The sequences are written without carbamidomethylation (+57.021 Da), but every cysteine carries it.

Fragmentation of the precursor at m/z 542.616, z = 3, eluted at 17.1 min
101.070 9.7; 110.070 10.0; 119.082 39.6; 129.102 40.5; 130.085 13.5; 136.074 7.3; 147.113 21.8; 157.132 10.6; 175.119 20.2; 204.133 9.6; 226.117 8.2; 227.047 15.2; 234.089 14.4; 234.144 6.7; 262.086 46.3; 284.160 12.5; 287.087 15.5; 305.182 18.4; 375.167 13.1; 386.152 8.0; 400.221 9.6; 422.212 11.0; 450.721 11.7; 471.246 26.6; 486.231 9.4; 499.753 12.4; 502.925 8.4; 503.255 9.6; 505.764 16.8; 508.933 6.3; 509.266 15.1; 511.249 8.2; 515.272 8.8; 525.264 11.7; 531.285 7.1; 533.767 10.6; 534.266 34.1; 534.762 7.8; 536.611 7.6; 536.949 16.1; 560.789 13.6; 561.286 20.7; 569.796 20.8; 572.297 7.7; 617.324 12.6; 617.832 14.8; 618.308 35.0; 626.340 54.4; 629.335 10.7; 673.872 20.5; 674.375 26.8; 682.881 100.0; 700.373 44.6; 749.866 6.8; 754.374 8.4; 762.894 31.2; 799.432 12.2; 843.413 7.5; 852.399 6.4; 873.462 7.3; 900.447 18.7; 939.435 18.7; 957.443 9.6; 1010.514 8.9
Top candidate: TCLIQHQRFHTGK (prob. 99%)
Modified residues: only the fixed ones
Molecular formula: C70H112N24O19S
Calculated mass: 1624.8256 Da
Observed mass: 1624.826 Da
Order not fixed by the main ion series: Q7-H10
Peaks accounted for:
101.070 9.7 [immonium Q]; 110.070 10.0 [immonium H]; 119.082 39.6 [n/a]; 129.102 40.5 [y1-H2O]; 130.085 13.5 [y1-NH3]; 136.074 7.3 [n/a]; 147.113 21.8 [y1]; 157.132 10.6 [n/a]; 175.119 20.2 [n/a]; 204.133 9.6 [y2]; 226.117 8.2 [n/a]; 227.047 15.2 [n/a]; 234.089 14.4 [a2]; 234.144 6.7 [n/a]; 262.086 46.3 [b2]; 284.160 12.5 [n/a]; 287.087 15.5 [n/a]; 305.182 18.4 [y3]; 375.167 13.1 [b3]; 386.152 8.0 [n/a]; 400.221 9.6 [n/a]; 422.212 11.0 [n/a]; 450.721 11.7 [n/a]; 471.246 26.6 [n/a]; 486.231 9.4 [n/a]; 499.753 12.4 [n/a]; 502.925 8.4 [n/a]; 503.255 9.6 [n/a]; 505.764 16.8 [y8²⁺]; 508.933 6.3 [y12³⁺]; 509.266 15.1 [n/a]; 511.249 8.2 [n/a]; 515.272 8.8 [n/a]; 525.264 11.7 [n/a]; 531.285 7.1 [n/a]; 533.767 10.6 [n/a]; 534.266 34.1 [n/a]; 534.762 7.8 [n/a]; 536.611 7.6 [precursor-H2O³⁺]; 536.949 16.1 [precursor-NH3³⁺]; 560.789 13.6 [y9-H2O²⁺]; 561.286 20.7 [y9-NH3²⁺]; 569.796 20.8 [y9²⁺]; 572.297 7.7 [n/a]; 617.324 12.6 [y10-H2O²⁺]; 617.832 14.8 [y10-NH3²⁺]; 618.308 35.0 [n/a]; 626.340 54.4 [y10²⁺]; 629.335 10.7 [n/a]; 673.872 20.5 [y11-H2O²⁺]; 674.375 26.8 [y11-NH3²⁺]; 682.881 100.0 [y11²⁺]; 700.373 44.6 [n/a]; 749.866 6.8 [n/a]; 754.374 8.4 [y12-NH3²⁺]; 762.894 31.2 [y12²⁺]; 799.432 12.2 [n/a]; 843.413 7.5 [n/a]; 852.399 6.4 [n/a]; 873.462 7.3 [y7]; 900.447 18.7 [n/a]; 939.435 18.7 [n/a]; 957.443 9.6 [n/a]; 1010.514 8.9 [y8]

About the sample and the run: Fragmented by HCD. The peptides are synthetic standards.